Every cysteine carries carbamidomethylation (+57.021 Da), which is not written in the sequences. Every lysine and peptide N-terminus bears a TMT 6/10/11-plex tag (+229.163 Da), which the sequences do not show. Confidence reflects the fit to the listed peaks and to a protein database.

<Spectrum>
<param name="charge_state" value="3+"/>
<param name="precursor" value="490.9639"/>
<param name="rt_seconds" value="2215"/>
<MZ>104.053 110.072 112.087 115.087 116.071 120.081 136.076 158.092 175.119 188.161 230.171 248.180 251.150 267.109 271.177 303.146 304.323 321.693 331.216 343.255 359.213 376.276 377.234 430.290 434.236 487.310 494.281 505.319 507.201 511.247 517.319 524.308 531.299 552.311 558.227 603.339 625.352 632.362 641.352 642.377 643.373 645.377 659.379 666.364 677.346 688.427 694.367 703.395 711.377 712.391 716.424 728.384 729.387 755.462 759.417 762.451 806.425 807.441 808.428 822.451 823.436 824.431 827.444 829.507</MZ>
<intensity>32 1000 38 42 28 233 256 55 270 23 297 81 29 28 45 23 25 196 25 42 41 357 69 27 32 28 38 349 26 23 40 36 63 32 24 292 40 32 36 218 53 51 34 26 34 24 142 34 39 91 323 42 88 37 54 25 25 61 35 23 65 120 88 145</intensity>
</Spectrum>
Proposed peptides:
1. EMLLLHEK, probability 0.99
PTMs: only the fixed ones
Error: +1.2 ppm
Protein match: Biogenesis of lysosome-related organelles complex 1 subunit 6 (Bloc1s6, Q4V8A6)
Location: 121-128
Species: Rattus norvegicus
Order not shown by the fragments: M2-L3
Peak assignments: immonium M at 104.053; immonium H at 110.072; tag ion at 230.171; int LH at 251.150; int HE at 267.109; y(3)(2+) at 321.693; a(1) at 331.216; b(1) at 359.213; y(1) at 376.276; y(2)-18 at 487.310; y(2) at 505.319; b(3) at 603.339; y(3)-17 at 625.352; y(3) at 642.377; a(4) at 688.427; b(4) at 716.424; y(4) at 755.462; b(5) at 829.507

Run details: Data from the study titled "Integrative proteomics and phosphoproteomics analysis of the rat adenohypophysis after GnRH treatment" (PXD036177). The sample originates from Rattus norvegicus. The proteins had been digested by trypsin. Instrument: Q Exactive HF, HCD.